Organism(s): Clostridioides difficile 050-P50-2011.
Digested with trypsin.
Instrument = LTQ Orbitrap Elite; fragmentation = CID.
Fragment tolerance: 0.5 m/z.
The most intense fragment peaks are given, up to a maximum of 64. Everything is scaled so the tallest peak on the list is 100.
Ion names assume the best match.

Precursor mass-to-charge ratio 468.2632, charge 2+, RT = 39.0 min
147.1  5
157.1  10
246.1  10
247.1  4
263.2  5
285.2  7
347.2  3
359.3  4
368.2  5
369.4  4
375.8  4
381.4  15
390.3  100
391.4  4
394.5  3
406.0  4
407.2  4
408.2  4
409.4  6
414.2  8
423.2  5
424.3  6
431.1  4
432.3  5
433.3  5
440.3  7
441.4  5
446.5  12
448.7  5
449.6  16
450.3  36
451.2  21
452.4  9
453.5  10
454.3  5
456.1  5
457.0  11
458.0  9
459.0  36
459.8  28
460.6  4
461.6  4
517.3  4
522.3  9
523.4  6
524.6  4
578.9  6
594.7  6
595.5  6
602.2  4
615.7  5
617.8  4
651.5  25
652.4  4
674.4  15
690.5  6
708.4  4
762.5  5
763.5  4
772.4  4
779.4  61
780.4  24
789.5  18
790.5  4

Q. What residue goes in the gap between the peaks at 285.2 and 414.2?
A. The spacing comes out at 129.0. That corresponds to glutamate (E), residue mass 129.0.

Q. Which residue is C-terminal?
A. K, that is, lysine.

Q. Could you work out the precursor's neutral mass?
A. It is 934.512 Da, since (m/z − 1.00728) × 2 gives that value.

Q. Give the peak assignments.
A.
mz,ion
147.1,y1
246.1,y2
359.3,y3
522.3,y4
651.5,y5
779.4,y6
390.3,y6(2+)
157.1,b2
285.2,b3
414.2,b4
690.5,b6
789.5,b7
762.5,y6-NH3
381.4,y6-H2O(2+)
772.4,b7-NH3
459.0,prec-H2O(2+)
652.4,y5 iso1
780.4,y6 iso1
790.5,b7 iso1

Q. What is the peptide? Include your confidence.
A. GVQEYIVK
ID confidence: confident

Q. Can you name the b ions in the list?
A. b2, b3, b4, b6 and b7.

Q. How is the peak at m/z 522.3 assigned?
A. The peak at m/z 522.3 is y4: the last 4 residues (YIVK), charge 1+.

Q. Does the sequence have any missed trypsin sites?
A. None present.